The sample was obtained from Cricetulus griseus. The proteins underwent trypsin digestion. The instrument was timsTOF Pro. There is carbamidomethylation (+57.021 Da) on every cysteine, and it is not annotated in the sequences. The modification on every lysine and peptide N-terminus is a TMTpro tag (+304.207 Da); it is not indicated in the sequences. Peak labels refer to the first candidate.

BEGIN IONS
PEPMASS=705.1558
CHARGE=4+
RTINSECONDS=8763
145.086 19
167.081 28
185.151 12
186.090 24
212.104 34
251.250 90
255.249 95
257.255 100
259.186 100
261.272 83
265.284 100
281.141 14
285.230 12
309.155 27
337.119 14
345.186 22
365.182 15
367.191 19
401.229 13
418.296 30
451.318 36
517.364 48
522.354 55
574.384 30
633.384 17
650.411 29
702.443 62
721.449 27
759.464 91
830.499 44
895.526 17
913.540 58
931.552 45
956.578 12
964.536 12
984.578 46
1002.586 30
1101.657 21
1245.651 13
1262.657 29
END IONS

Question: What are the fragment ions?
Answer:
759.464 b5
702.443 b4
913.540 b7-H2O
522.354 y2
517.364 b2
984.578 b8-H2O
931.552 b7
830.499 b6
451.318 y1
212.104 PN internal
574.384 b3
1002.586 b8
418.296 b1
650.411 y3
1262.657 y10
721.449 y4
1101.657 b9
633.384 y3-NH3
964.536 y7

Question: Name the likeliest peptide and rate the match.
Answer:
1. LVGQGATAVLLDLPNSGGEAQAK	0.99

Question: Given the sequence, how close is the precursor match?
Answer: We calculate m/z 705.1546, so the error is +1.7 ppm.

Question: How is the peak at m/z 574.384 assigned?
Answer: m/z 574.384 is assigned as b3, that is, the first 3 residues (LVG), charge 1+.